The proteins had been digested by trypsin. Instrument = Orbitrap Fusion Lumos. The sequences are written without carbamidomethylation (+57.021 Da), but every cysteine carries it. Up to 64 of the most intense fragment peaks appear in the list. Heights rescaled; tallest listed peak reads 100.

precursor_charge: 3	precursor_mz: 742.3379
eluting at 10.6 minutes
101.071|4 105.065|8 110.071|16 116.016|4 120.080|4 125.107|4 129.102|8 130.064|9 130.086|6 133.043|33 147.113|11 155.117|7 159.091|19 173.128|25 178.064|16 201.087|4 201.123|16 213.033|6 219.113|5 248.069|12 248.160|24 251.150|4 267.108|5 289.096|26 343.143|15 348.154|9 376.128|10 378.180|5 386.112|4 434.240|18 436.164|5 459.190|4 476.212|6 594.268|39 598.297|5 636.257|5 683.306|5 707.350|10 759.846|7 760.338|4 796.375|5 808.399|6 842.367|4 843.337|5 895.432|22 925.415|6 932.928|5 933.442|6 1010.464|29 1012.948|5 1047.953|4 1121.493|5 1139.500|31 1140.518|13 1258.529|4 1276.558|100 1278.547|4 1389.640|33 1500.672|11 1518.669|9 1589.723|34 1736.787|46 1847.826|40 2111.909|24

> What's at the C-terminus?
Lysine [K].

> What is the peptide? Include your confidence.
LSCQFAEIHEDSTICWTK - very high

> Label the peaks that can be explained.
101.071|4 [imm. Q] 105.065|8 [unknown] 110.071|16 [imm. H] 116.016|4 [unknown] 120.080|4 [imm. F] 125.107|4 [unknown] 129.102|8 [y1-H2O] 130.064|9 [unknown] 130.086|6 [y1-NH3] 133.043|33 [imm. C(cam)] 147.113|11 [y1] 155.117|7 [unknown] 159.091|19 [imm. W] 173.128|25 [a2] 178.064|16 [unknown] 201.087|4 [internal AE] 201.123|16 [b2] 213.033|6 [unknown] 219.113|5 [internal FA] 248.069|12 [internal SC] 248.160|24 [y2] 251.150|4 [internal IH] 267.108|5 [internal HE] 289.096|26 [internal CQ] 343.143|15 [b3-H2O] 348.154|9 [internal FAE] 376.128|10 [internal SCQ] 378.180|5 [unknown] 386.112|4 [unknown] 434.240|18 [y3] 436.164|5 [internal CQF] 459.190|4 [unknown] 476.212|6 [internal QFAE] 594.268|39 [y4] 598.297|5 [unknown] 636.257|5 [unknown] 683.306|5 [unknown] 707.350|10 [y5] 759.846|7 [y12++] 760.338|4 [unknown] 796.375|5 [unknown] 808.399|6 [y6] 842.367|4 [unknown] 843.337|5 [unknown] 895.432|22 [y7] 925.415|6 [unknown] 932.928|5 [y15++] 933.442|6 [unknown] 1010.464|29 [y8] 1012.948|5 [y16++] 1047.953|4 [y17-NH3++] 1121.493|5 [y9-H2O] 1139.500|31 [y9] 1140.518|13 [unknown] 1258.529|4 [unknown] 1276.558|100 [y10] 1278.547|4 [unknown] 1389.640|33 [y11] 1500.672|11 [unknown] 1518.669|9 [unknown] 1589.723|34 [y13] 1736.787|46 [y14] 1847.826|40 [y15-NH3] 2111.909|24 [y17]